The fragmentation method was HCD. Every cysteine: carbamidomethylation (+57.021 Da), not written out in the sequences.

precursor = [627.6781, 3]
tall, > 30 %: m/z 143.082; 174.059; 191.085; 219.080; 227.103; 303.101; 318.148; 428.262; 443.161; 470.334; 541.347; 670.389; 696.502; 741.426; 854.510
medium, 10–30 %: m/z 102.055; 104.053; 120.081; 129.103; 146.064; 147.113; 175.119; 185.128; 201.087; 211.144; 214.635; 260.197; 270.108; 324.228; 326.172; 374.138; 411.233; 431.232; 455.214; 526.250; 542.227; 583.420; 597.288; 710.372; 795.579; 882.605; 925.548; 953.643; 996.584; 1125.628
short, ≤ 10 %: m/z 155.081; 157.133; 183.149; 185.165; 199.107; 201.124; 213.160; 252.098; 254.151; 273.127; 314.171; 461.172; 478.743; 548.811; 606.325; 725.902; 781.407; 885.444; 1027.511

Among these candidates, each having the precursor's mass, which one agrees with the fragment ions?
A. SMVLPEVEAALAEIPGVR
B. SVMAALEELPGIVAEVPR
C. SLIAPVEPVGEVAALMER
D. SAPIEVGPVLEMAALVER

Option A: SMVLPEVEAALAEIPGVR.

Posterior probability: 99%
Matched peaks: [(102.055, "imm. E"), (104.053, "imm. M"), (143.082, "internal AA"), (155.081, "internal PG"), (157.133, "internal AL-28"), (175.119, "y1"), (183.149, "internal LP-28"), (185.128, "internal AL"), (185.165, "internal VL-28"), (191.085, "a2"), (199.107, "internal PE-28"), (201.087, "internal EA"), (211.144, "internal LP"), (213.160, "internal VL"), (214.635, "y4^2"), (219.080, "b2"), (227.103, "internal PE"), (254.151, "internal PGV"), (314.171, "internal LAE"), (318.148, "b3"), (326.172, "internal PEV"), (411.233, "y4-17"), (428.262, "y4"), (431.232, "b4"), (455.214, "internal PEVE"), (526.250, "internal PEVEA"), (541.347, "y5"), (597.288, "internal PEVEAA"), (670.389, "y6"), (725.902, "y14^2"), (741.426, "y7"), (854.510, "y8"), (885.444, "b8"), (925.548, "y9"), (996.584, "y10"), (1027.511, "b10"), (1125.628, "y11")]